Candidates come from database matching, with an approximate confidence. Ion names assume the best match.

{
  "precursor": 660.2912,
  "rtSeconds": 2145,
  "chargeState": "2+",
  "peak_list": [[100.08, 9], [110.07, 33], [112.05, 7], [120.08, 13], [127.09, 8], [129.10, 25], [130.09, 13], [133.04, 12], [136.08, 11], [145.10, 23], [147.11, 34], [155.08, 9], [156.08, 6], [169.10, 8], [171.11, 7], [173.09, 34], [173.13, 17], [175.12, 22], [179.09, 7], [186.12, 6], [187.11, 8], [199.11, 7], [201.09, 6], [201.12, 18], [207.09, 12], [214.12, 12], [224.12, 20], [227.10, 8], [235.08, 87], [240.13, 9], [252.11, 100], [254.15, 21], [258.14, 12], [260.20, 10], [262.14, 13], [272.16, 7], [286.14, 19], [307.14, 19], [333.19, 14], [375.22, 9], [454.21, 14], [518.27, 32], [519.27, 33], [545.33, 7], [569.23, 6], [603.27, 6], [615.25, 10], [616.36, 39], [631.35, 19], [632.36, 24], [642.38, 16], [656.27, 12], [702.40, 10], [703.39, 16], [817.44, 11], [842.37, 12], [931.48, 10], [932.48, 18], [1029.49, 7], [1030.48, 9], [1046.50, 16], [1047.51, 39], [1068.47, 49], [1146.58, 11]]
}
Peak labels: imm. H 110.07, imm. F 120.08, y1-18 129.10, y1-17 130.09, imm. C(cam) 133.04, y1 147.11, a2 224.12, b2-17 235.08, b2 252.11, y2 307.14, y3 454.21, y5 656.27, y7 842.37, y9 1068.47
Likeliest peptide: NHPESVSDFC[Carbamidomethyl]K - 99%
Modified residues: carbamidomethylation on C10; Chemical formula: C55H82N16O20S; Monoisotopic mass: 1318.5612 Da; Species: Caenorhabditis elegans; Neutral mass: 1318.568 Da; Residues the ladder does not order: N1-H2, P3-E4, S5-V6, S7-D8

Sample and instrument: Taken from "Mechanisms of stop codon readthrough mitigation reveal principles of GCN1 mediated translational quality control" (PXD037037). The study covers Caenorhabditis elegans and Homo sapiens. The protease here was trypsin. Tandem mass spectra were obtained on Q Exactive HF by means of HCD fragmentation.